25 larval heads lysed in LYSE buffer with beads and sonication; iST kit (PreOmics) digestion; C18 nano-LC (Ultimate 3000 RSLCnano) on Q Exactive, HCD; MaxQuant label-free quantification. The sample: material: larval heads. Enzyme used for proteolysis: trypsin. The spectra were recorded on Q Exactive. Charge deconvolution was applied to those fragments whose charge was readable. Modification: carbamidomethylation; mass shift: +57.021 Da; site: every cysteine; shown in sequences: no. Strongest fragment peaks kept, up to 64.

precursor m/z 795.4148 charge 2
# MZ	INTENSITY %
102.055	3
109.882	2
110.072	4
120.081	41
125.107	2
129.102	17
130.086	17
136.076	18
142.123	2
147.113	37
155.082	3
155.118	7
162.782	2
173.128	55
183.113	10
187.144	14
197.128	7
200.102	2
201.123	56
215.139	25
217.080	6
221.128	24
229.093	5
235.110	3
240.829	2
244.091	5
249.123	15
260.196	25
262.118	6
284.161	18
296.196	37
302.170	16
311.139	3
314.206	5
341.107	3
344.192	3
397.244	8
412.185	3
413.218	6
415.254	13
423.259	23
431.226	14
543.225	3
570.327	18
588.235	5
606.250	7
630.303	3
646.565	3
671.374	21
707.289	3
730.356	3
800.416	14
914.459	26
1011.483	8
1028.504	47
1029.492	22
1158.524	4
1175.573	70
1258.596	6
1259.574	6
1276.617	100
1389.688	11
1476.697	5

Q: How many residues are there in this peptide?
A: 13 residues in total.

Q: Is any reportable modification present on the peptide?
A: No modifications to list.

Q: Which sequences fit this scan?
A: {"LSITFNNETFYIK": 0.99}

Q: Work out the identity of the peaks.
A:
* 102.055 = Imm-E
* 120.081 = Imm-F
* 129.102 = y1-H2O+
* 130.086 = y1-NH3+
* 136.076 = Imm-Y
* 147.113 = y1+
* 173.128 = a2+
* 183.113 = b2-H2O+
* 187.144 = internal-IT-CO
* 197.128 = internal-IT-H2O
* 201.123 = b2+
* 215.139 = internal-IT
* 221.128 = internal-TF-CO
* 229.093 = internal-NN
* 244.091 = internal-NE
* 249.123 = internal-TF
* 260.196 = y2+
* 262.118 = internal-FN
* 284.161 = internal-SIT-H2O
* 296.196 = b3-H2O+
* 302.170 = internal-SIT
* 311.139 = internal-FY
* 314.206 = b3+
* 397.244 = b4-H2O+
* 412.185 = internal-TFY
* 415.254 = b4+
* 423.259 = y3+
* 570.327 = y4+
* 630.303 = y10-NH3++
* 671.374 = y5+
* 730.356 = y12-NH3++
* 800.416 = y6+
* 914.459 = y7+
* 1011.483 = y8-NH3+
* 1028.504 = y8+
* 1175.573 = y9+
* 1258.596 = y10-H2O+
* 1276.617 = y10+

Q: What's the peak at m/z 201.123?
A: Peak m/z 201.123 -> b2+: the first 2 residues (LS), charge 1+.